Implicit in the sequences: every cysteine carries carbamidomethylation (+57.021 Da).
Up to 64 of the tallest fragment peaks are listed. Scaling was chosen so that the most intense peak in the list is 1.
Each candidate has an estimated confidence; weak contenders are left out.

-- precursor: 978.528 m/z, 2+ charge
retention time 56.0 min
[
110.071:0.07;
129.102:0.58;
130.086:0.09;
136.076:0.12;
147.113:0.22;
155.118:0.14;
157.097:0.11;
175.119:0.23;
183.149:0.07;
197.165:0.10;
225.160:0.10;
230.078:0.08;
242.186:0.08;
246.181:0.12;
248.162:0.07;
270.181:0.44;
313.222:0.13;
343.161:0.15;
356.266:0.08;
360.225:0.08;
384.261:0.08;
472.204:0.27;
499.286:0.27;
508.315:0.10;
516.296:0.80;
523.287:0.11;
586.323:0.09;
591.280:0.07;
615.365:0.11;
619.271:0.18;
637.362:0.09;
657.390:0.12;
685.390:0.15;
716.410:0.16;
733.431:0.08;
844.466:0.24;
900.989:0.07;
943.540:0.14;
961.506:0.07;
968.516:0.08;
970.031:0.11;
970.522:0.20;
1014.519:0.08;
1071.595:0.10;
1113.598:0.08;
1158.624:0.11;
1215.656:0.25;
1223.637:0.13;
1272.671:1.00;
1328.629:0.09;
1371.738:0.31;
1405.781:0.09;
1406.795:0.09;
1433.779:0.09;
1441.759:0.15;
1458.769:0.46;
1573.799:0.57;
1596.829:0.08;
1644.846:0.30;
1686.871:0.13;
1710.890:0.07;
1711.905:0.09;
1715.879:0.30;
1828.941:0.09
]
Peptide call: GVIIGEENRPGTPIYNVK
Confidence: 99%
Modifications: none
Bonds covered: 9 of 17
Identified fragments: a2 at 129.10 | y1-NH3 at 130.09 | immonium Y at 136.08 | y1 at 147.11 | b2 at 157.10 | a3 at 242.19 | y2 at 246.18 | b3 at 270.18 | y3 at 360.23 | y4 at 523.29 | y6 at 733.43 | b9 at 968.52 | b12 at 1223.64 | a14 at 1405.78 | a14 iso1 at 1406.80 | b14 at 1433.78 | y14 at 1573.80 | b15 at 1596.83 | y15 at 1686.87 | b16 at 1710.89 | b16 iso1 at 1711.91

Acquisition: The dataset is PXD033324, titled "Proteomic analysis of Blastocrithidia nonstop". Proteomic analysis of the trypanosomatid Blastocrithidia nonstop (strain p57), which uses an unusual genetic code, was carried out to confirm that in-frame stop codons are translated. there are no comparison groups. Conditions of this sample: organism: Blastocrithidia nonstop; strain: p57; material: cells; extract: tryptic peptides (FASP). Digestion enzyme: trypsin. Instrument: LTQ Orbitrap Elite; fragmentation: HCD.